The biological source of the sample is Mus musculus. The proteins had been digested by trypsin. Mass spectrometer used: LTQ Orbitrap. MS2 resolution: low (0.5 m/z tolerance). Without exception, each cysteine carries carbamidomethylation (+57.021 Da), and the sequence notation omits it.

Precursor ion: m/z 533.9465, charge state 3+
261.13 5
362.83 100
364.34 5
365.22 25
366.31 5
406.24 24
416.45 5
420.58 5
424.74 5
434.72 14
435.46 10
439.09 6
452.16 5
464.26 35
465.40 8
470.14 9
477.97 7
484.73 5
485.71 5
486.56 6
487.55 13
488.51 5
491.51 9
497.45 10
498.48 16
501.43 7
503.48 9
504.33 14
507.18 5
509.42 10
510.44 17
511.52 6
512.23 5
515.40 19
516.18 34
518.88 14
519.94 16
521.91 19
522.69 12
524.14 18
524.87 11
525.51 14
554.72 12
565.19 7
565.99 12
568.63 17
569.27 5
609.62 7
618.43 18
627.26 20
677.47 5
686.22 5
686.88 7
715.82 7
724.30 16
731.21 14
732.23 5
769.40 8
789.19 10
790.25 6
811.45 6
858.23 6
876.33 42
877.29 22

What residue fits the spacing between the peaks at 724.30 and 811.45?
Here the gap is 87.15, a match for serine (S) with its residue mass of 87.03.

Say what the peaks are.
261.13: y2-17
362.83: y6^2+
365.22: y3
366.31: y3 iso1
406.24: y7^2+
464.26: y4
465.40: y4 iso1
568.63: b9^2+
618.43: b10^2+
627.26: y5
686.22: y11^2+
724.30: y6
811.45: y7
876.33: b7
877.29: b7 iso1

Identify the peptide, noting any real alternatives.
VEYHFLSPYVSPR[+6.0201], almost certain

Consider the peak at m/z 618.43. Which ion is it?
The ion at m/z 618.43 is b10^2+, corresponding to the first 10 residues (VEYHFLSPYV), charge 2+.